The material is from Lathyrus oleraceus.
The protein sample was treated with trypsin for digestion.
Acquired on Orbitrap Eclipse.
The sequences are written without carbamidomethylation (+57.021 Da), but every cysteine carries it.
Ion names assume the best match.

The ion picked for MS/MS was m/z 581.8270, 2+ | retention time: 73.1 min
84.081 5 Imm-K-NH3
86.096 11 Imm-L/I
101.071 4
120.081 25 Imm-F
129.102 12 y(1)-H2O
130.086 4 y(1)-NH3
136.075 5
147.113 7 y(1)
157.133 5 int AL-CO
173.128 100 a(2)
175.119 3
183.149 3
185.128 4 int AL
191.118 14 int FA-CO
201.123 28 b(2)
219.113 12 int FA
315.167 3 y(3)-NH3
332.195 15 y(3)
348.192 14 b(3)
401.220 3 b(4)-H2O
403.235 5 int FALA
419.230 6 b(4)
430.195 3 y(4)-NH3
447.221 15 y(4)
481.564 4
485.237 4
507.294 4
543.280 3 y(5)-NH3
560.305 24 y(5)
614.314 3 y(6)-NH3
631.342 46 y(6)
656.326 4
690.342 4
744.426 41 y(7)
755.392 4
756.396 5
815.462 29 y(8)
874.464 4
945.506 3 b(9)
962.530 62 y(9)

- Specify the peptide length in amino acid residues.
  Residue count: 11.

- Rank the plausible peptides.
  1) TVFALALDNAK [almost certain]
Probably co-isolated: KDSPLDVIAINDTGGVK/3 at m/z 581.32, with b(6) 656.326, y(7) 690.342, b(7) 755.392, y(9) 874.464